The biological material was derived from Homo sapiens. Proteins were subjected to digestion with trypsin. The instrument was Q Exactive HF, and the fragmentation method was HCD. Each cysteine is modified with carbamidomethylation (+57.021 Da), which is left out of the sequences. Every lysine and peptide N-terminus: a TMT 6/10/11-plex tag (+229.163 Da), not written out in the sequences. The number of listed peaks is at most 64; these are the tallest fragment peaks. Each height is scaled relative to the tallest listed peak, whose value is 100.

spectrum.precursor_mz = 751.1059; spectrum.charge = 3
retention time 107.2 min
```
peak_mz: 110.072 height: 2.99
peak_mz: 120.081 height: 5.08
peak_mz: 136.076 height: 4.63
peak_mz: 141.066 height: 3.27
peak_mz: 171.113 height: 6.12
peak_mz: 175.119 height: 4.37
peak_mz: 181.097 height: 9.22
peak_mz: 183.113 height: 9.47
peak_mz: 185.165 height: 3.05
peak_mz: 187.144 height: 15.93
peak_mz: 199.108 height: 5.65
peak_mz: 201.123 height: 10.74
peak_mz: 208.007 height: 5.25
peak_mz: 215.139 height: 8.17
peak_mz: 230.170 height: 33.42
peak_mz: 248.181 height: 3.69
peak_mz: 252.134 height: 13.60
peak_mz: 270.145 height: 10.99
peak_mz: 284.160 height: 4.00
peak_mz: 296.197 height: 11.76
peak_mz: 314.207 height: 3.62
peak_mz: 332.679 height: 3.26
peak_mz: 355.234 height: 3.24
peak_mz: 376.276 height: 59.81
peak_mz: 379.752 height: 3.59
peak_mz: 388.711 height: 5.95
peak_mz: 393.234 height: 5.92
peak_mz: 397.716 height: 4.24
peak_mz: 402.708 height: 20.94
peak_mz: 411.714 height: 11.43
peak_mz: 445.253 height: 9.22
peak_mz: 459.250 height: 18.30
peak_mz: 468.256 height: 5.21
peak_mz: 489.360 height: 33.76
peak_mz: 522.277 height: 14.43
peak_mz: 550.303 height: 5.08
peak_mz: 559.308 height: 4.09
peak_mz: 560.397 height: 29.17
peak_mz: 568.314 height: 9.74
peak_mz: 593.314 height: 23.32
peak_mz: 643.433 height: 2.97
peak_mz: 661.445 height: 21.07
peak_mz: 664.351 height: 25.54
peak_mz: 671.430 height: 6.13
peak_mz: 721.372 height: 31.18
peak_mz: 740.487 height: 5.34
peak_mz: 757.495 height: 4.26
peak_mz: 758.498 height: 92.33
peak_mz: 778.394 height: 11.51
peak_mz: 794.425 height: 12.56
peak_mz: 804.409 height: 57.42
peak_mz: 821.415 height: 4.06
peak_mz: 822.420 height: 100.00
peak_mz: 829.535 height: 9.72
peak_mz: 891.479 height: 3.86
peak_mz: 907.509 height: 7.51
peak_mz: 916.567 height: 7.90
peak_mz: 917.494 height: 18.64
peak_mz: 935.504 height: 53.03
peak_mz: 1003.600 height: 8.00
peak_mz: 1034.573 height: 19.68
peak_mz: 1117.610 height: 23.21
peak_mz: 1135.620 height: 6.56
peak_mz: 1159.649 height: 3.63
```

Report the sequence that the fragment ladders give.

Precursor: m/z 751.1059; charge: 3+; neutral mass: 2250.296 Da.

y series, read from the C-terminus, beginning at water plus a proton (19.018):
y1 376.276: +357.258 = K(+229.16)
y2 489.360: +113.084 = L/I
y3 560.397: +71.037 = A
y4 661.445: +101.048 = T
y5 758.498: +97.053 = P
y6 829.535: +71.037 = A
y7 916.567: +87.032 = S
y8 1003.600: +87.033 = S
The gap from the last y ion to the whole peptide (MH+) is 1247.70, which corresponds to an unread stretch

Stepping through the b ions from the N-terminus, beginning from a proton (1.007):
b1 393.234: +392.227 = Y with the terminal +229.16
b2 522.277: +129.043 = E
b3 593.314: +71.037 = A
b4 664.351: +71.037 = A
b5 721.372: +57.021 = G
b6 822.420: +101.048 = T
b7 935.504: +113.084 = L/I
b8 1034.573: +99.069 = V
b9 1135.620: +101.047 = T

b 1135.620 plus y 1003.600 differs from the neutral mass plus two protons by 113.09 = L/I

The match is the peptide YEAAGTLVTLSSAPTAIK. Its calculated mass is 2250.288 Da. The mass differences alone cannot distinguish L from I.

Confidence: firm
Assignments:
ion	m/z
y(1)+	376.28
y(2)+	489.36
y(3)+	560.40
y(4)+	661.45
y(5)+	758.50
y(5)++	379.75
y(6)+	829.54
y(7)+	916.57
y(8)+	1003.60
b(1)+	393.23
b(2)+	522.28
b(3)+	593.31
b(4)+	664.35
b(5)+	721.37
b(6)+	822.42
b(7)+	935.50
b(8)+	1034.57
b(9)+	1135.62
y(4)-H2O+	643.43
y(5)-H2O+	740.49
b(6)-H2O+	804.41
b(7)-H2O+	917.49
b(9)-H2O+	1117.61
a(6)+	794.43
a(7)+	907.51
internal PT-CO	171.11
internal PT-H2O	181.10
internal VT-H2O	183.11
internal TL-CO	187.14
internal PT	199.11
internal VT	201.12
internal TL	215.14
internal APT-H2O	252.13
internal APT	270.15
internal TLV-H2O	296.20
internal TLV	314.21
immonium Y	136.08
cleaved tag	230.17